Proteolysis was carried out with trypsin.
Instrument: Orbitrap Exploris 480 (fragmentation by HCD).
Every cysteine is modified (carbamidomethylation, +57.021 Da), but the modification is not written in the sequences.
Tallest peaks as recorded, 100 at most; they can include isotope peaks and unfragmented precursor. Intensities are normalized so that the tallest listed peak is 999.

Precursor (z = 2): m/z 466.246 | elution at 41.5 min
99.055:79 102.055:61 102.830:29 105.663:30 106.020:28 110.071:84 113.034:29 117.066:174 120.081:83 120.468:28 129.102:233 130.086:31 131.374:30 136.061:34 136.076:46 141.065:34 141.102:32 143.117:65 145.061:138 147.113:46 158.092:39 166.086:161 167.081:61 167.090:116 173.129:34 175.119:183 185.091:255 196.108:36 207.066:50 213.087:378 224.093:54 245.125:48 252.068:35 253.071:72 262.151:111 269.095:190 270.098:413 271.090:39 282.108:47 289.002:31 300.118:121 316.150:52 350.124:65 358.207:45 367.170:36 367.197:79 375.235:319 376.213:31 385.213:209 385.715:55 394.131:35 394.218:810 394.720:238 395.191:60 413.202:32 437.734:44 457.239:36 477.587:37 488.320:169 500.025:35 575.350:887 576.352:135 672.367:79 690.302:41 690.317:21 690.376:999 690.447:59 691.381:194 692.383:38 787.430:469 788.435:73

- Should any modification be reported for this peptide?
  No modifications to list.

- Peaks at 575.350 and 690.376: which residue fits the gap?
  The gap amounts to 115.026; the matching residue is aspartate (D) at residue mass 115.027.

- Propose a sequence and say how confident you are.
  1. GSPDSILSR (confident)

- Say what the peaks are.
  - 690.376: y(6)
- 575.350: y(5)
- 394.218: y(7)++
- 787.430: y(7)
- 213.087: PD internal
- 375.235: y(3)
- 185.091: SP internal
- 394.720: y(7)++ 13C
- 385.213: y(7)-H2O++
- 691.381: y(6) 13C
- 175.119: y(1)
- 117.066: a(2)
- 488.320: y(4)
- 145.061: b(2)
- 576.352: y(5) 13C
- 300.118: SPD internal
- 262.151: y(2)
- 672.367: y(6)-H2O
- 788.435: y(7) 13C
- 167.081: SP-H2O internal
- 385.715: y(7)-H2O++ 13C
- 316.150: DSI internal
- 245.125: y(2)-NH3
- 282.108: SPD-H2O internal
- 358.207: y(3)-NH3
- 437.734: y(8)++
- 158.092: y(1)-NH3
- 692.383: y(6) 13C2
- 457.239: parent-H2O++
- 413.202: PDSI internal

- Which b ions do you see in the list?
  b2.

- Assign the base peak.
  m/z 690.376 is assigned as y(6), that is, the last 6 residues (DSILSR), charge 1+.

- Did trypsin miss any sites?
  Missed sites: 0.